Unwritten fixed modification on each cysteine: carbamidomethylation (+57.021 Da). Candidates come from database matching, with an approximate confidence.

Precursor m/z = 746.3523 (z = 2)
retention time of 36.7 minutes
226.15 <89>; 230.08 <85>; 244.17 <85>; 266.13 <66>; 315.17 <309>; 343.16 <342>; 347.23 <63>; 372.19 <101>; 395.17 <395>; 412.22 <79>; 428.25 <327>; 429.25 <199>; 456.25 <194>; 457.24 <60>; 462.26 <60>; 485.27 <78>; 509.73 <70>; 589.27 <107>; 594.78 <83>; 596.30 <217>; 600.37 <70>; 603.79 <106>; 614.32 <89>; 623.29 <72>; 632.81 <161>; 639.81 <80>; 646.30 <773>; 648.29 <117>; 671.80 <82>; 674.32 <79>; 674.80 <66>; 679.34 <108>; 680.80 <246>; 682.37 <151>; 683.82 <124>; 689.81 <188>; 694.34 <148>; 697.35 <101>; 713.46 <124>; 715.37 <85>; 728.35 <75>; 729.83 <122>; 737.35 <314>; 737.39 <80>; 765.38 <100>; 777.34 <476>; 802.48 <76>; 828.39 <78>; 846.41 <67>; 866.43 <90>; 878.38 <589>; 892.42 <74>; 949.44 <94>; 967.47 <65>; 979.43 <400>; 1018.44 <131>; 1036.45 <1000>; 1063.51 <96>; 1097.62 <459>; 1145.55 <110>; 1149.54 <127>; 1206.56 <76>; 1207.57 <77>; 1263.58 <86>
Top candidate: LN[Deamidated]GGLGTTMGCQGPK
Probability correct: 98%
Mods: deamidation on N2 | Elemental formula: C60H102N18O22S2 | Theoretical neutral mass: 1490.6857 Da | Error: +2.9 ppm | Precursor neutral mass: 1490.690 Da | Order not fixed by the main ion series: Q12-G13, P14-K15
Identified fragments:
mz,ion
226.15,y2-H2O
230.08,internal N[Deamidated]GG
244.17,y2
315.17,a4
343.16,b4
412.22,y4-NH3
428.25,a5
429.25,y4
456.25,b5
509.73,y10-H2O++
589.27,y5
594.78,y12-H2O++
596.30,b7-H2O
603.79,y12++
614.32,b7
623.29,y13-H2O++
646.30,y6
680.80,y14-H2O++
689.81,y14++
697.35,b8-H2O
715.37,b8
737.35,parent-H2O++
777.34,y7
828.39,b9-H2O
846.41,b9
878.38,y8
979.43,y9
1018.44,y10-H2O
1036.45,y10
1149.54,y11
1206.56,y12
1207.57,y12 isotope
1263.58,y13

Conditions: Organism: Adineta vaga. Digestion: trypsin. What were the spectra measured on? timsTOF Pro.